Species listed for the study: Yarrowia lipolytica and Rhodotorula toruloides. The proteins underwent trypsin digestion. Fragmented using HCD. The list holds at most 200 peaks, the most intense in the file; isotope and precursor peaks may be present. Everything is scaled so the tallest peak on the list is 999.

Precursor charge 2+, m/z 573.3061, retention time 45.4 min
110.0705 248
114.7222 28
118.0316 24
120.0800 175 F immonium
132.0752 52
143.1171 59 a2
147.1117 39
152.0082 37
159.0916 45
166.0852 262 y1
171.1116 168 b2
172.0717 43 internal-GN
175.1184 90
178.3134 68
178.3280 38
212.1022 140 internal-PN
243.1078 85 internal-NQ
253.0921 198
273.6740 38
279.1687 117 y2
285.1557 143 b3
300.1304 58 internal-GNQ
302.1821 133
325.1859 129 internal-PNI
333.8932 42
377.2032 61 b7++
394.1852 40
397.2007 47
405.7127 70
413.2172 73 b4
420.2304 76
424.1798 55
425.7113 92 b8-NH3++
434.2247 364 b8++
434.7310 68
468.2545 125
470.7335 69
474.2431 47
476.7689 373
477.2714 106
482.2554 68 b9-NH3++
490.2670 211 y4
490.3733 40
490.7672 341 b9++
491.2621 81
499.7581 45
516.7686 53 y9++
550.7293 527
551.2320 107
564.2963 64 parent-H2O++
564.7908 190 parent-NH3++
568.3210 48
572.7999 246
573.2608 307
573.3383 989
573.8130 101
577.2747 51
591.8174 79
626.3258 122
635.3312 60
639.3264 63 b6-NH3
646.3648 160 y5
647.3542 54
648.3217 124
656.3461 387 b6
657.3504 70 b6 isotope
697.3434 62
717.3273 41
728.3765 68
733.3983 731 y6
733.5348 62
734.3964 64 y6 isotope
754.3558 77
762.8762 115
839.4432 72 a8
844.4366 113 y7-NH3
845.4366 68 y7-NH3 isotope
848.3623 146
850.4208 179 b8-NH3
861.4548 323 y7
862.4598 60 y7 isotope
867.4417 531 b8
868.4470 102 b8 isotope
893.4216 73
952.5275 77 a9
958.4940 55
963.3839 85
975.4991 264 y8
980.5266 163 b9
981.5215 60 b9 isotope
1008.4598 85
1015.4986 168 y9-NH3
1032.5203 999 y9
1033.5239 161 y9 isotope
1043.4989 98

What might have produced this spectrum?
IGNQSRPNIF - near certain, 99%

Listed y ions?
y1, y2, y4, y5, y6, y7, y8 and y9.

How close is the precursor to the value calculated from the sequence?
The calculated value is m/z 573.3067, and the resulting error is -1.1 ppm.